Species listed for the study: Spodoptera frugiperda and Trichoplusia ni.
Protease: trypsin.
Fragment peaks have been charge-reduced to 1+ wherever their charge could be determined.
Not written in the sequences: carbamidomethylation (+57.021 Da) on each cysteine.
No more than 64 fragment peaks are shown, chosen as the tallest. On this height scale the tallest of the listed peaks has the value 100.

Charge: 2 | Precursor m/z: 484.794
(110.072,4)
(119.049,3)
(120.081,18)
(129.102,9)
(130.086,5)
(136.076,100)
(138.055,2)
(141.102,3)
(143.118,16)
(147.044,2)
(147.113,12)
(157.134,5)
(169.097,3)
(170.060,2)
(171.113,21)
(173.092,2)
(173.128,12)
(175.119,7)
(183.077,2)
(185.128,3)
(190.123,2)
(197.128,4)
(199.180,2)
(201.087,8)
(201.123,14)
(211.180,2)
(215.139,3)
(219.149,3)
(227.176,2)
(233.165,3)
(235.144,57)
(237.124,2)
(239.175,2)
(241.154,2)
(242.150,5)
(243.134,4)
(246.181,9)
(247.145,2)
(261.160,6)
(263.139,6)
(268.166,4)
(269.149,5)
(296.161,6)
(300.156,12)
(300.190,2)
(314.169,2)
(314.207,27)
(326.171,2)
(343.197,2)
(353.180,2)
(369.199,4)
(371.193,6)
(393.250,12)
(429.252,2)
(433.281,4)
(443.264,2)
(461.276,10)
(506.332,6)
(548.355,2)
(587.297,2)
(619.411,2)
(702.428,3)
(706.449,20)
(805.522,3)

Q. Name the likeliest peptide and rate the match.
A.
  YVSLLFVK - 99%

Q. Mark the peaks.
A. 120.081 = imm F | 129.102 = y1-H2O | 130.086 = y1-NH3 | 136.076 = imm Y | 147.113 = y1 | 173.128 = int(SL-CO) | 199.180 = int(LL-CO) | 201.123 = int(SL) | 219.149 = int(FV-CO) | 227.176 = int(LL) | 233.165 = int(LF-CO) | 235.144 = a2 | 246.181 = y2 | 247.145 = int(FV) | 261.160 = int(LF) | 263.139 = b2 | 300.190 = int(VSL) | 314.207 = int(SLL) | 393.250 = y3 | 461.276 = int(SLLF) | 506.332 = y4 | 706.449 = y6 | 805.522 = y7

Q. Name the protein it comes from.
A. Arf-GAP with coiled-coil, ANK repeat and PH domain-containing protein 2 (LOC118268985, A0A9R0E5N1, Spodoptera frugiperda), residues 522 to 529; number of other genes with the same peptide: 2.

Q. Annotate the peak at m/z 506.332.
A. That peak, m/z 506.332, is y4: the last 4 residues (LFVK), charge 1+.

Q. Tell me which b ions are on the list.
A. b2.